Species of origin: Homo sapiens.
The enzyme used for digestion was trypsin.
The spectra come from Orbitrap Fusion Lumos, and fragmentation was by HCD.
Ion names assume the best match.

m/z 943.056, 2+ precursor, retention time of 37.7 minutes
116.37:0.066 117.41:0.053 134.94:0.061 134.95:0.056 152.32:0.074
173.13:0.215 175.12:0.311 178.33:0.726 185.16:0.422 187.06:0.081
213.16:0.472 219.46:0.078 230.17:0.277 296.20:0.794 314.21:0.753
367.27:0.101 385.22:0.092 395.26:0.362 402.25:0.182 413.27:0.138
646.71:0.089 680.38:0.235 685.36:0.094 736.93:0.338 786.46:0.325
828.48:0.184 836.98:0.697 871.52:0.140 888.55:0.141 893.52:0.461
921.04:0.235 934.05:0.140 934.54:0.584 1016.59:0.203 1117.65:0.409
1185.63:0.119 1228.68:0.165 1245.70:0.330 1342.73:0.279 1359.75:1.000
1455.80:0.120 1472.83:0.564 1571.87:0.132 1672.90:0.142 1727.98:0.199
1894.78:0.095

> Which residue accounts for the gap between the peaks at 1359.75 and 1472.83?
A residue mass of 113.08, that of leucine or isoleucine (L/I), matches the observed gap of 113.08.

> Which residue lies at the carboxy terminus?
Arginine, R.

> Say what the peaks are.
* 175.12 = y1 +R
* 402.25 = y3 +NL
* 888.55 = y5 +K[TMT6plex]E
* 1016.59 = y6 +Q
* 1117.65 = y7 +T
* 1245.70 = y8 +Q
* 1359.75 = y9 +N
* 680.38 = y9++
* 1472.83 = y10 +I
* 736.93 = y10++
* 786.46 = y11++ +V
* 836.98 = y12++ +T
* 893.52 = y13++ +L
* 213.16 = b2 +VL
* 314.21 = b3 +T
* 413.27 = b4 +V
* 385.22 = y3-NH3
* 871.52 = y5-NH3
* 1228.68 = y8-NH3
* 1342.73 = y9-NH3
* 1455.80 = y10-NH3
* 828.48 = y12-NH3++
* 296.20 = b3-H2O
* 395.26 = b4-H2O
* 185.16 = a2
* 934.05 = p-H2O++
* 934.54 = p-NH3++
* 230.17 = tag ion

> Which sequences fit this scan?
VLTVINQTQK[TMT6plex]ENLR
How sure: 99%

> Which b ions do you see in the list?
b2, b3 and b4.